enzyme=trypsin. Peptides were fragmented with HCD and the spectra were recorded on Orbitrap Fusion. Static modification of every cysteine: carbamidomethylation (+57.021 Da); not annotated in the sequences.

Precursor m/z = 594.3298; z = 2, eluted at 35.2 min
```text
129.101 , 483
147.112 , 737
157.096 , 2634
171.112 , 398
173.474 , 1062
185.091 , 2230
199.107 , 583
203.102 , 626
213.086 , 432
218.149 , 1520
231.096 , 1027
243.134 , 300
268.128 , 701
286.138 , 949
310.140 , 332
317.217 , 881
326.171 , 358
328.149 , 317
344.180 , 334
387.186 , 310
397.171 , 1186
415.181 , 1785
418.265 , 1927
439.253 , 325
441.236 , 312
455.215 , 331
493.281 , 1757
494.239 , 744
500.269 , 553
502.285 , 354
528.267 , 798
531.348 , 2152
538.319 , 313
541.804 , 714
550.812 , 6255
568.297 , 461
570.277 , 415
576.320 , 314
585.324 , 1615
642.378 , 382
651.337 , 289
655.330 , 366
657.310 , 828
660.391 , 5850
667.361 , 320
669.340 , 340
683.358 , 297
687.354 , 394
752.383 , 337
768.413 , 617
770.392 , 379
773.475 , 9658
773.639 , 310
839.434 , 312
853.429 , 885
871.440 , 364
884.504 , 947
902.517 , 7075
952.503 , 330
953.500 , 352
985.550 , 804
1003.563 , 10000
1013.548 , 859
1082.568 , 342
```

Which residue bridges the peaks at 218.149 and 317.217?
gap=99.068; residue=valine (V); residue mass=99.068

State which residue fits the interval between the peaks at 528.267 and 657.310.
The gap is 129.043, which matches glutamate (E), residue mass 129.043.

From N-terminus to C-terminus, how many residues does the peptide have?
Residue count: 11.

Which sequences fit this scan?
SPTELELTVAK
Reliability: 0.99

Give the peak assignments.
129.101 (y1-H2O) | 147.112 (y1) | 157.096 (a2) | 171.112 (internal VA) | 185.091 (b2) | 199.107 (internal PT) | 203.102 (internal TE-CO) | 213.086 (internal TE-H2O) | 218.149 (y2) | 231.096 (internal TE) | 243.134 (internal EL) | 268.128 (b3-H2O) | 286.138 (b3) | 310.140 (internal PTE-H2O) | 317.217 (y3) | 326.171 (internal TEL-H2O) | 328.149 (internal PTE) | 344.180 (internal TEL) | 387.186 (a4) | 397.171 (b4-H2O) | 415.181 (b4) | 418.265 (y4) | 441.236 (internal PTEL) | 493.281 (y9-H2O^2+) | 500.269 (a5) | 502.285 (y9^2+) | 528.267 (b5) | 531.348 (y5) | 541.804 (y10-H2O^2+) | 550.812 (y10^2+) | 570.277 (internal PTELE) | 585.324 (parent-H2O^2+) | 642.378 (y6-H2O) | 657.310 (b6) | 660.391 (y6) | 683.358 (internal PTELEL) | 752.383 (b7-H2O) | 770.392 (b7) | 773.475 (y7) | 853.429 (b8-H2O) | 871.440 (b8) | 884.504 (y8-H2O) | 902.517 (y8) | 952.503 (b9-H2O) | 953.500 (b9-H2O isotope) | 985.550 (y9-H2O) | 1003.563 (y9)

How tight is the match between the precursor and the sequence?
Calculated m/z: 594.3295; error: +0.4 ppm.

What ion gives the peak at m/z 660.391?
m/z 660.391 represents y6, namely the last 6 residues (ELTVAK), charge 1+.

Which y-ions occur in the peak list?
y1, y2, y3, y4, y5, y6, y7, y8, y9 and y10.

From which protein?
Ubiquitinated histone-like protein Uhp1 (obr1, B6K0X9), residues 235 to 245.